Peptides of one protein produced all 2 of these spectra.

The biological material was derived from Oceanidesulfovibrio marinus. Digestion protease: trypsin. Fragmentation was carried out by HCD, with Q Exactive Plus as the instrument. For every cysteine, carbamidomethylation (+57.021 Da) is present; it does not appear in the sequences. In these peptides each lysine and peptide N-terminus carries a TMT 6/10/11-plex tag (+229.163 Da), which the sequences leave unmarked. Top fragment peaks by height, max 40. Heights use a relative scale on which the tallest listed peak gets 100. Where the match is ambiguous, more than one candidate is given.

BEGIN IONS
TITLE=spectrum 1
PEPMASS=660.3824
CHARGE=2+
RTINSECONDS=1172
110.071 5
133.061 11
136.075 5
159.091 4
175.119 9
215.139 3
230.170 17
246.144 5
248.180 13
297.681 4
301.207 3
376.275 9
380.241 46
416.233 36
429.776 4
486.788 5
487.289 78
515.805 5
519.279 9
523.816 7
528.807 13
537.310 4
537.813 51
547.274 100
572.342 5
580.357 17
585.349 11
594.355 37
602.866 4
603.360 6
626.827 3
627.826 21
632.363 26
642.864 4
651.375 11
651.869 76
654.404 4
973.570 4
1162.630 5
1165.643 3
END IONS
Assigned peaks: y1 133.061, y2 246.144, b4^2 429.776, b5 973.570, b5^2 487.289, b6^2 537.813, b7^2 594.355, b6-18^2 528.807, b7-18^2 585.349, precursor-18^2 651.375, precursor-17^2 651.869, int TL 215.139, cleaved tag 230.170
Candidates, best first:
#1 KGDVDTLN | fairly high, 90%

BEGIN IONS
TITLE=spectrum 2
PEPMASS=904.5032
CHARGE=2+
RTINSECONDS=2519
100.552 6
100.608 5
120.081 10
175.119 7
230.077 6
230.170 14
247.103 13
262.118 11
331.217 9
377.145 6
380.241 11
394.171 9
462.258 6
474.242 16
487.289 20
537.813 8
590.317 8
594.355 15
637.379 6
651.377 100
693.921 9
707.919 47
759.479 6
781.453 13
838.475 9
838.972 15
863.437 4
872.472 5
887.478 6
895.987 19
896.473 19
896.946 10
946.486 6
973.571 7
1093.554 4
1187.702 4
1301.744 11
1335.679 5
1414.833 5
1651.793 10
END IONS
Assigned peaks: y2 247.103, y3 394.171, b3 759.479, b5 973.571, b6^2 537.813, b7 1187.702, b7^2 594.355, b8 1301.744, b8^2 651.377, b9 1414.833, b9^2 707.919, b10^2 781.453, b11^2 838.475, y2-17 230.077, y3-17 377.145, precursor-17^2 895.987, int FN 262.118, immonium F 120.081, cleaved tag 230.170, b11^2+i 838.972
Candidates, best first:
#1 KGDVDTLNIFNN | high, 99%

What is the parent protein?
Amino acid ABC transporter substrate-binding protein (DQK91_17565, A0A6P1ZCS0).

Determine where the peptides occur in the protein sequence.
KGDVDTLN (237-244), KGDVDTLNIFNN (237-248).

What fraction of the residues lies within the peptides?
12 of 277 residues; coverage 4%.